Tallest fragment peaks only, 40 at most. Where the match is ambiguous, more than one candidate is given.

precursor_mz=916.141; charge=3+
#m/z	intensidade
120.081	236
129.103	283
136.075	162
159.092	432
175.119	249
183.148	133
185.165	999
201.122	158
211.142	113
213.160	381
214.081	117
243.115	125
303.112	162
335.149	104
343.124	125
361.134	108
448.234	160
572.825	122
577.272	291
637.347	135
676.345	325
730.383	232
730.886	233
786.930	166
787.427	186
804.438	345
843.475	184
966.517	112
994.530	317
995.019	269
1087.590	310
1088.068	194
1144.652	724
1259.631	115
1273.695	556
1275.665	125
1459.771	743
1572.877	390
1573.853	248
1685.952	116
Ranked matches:
1. VLSGSEWGNMLLWEGGLIKVELC[+57.0215]R	confident
Modifications: carbamidomethylation on C23
Cleavages seen: 13 of 23
Order taken from the database: V1-L2, S3-W7, G8-M10, G15-I18
Explained peaks:
y1	175.119
y2	335.149
y3	448.234
y4	577.272
y5	676.345
y6	804.438
y10	1144.652
y10++	572.825
y11	1273.695
y11++	637.347
y12	1459.771
y12++	730.383
y13	1572.877
y13++	786.930
y14	1685.952
y14++	843.475
y17++	994.530
b2	213.160
y6-NH3	787.427
a2	185.165
int LS	201.122
int GNM	303.112
int SGSE	361.134
imm(W)	159.092
y12++ isotope	730.886

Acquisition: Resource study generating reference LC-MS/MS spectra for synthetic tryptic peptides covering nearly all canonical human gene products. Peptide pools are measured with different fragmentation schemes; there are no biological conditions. Sample conditions: run type: standard. Fragmented by HCD. Sample: chemically synthesised peptides.